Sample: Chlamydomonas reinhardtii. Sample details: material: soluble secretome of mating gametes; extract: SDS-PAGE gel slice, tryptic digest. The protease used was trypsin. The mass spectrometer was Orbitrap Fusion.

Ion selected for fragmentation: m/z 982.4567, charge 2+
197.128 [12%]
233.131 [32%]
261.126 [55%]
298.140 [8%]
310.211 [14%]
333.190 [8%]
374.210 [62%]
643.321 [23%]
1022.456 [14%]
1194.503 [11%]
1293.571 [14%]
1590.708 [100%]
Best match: M[+15.9949]LLPAEVGDYTDFYASR
Certainty: 90%
Modified residues: oxidation on M1
Chemical formula: C88H130N20O29S
Theoretical neutral mass: 1962.9033 Da
Source protein: Fumarylacetoacetase (CHLRE_17g732802v5, A0A2K3CR34)
What each peak is:
| m/z | ion |
|---|---|
| 197.128 | b2-CH4SO |
| 233.131 | a2 |
| 261.126 | b2 |
| 298.140 | internal PAE |
| 310.211 | b3-CH4SO |
| 333.190 | y3 |
| 374.210 | b3 |
| 643.321 | y5 |
| 1022.456 | y8 |
| 1194.503 | y10 |
| 1293.571 | y11 |
| 1590.708 | y14 |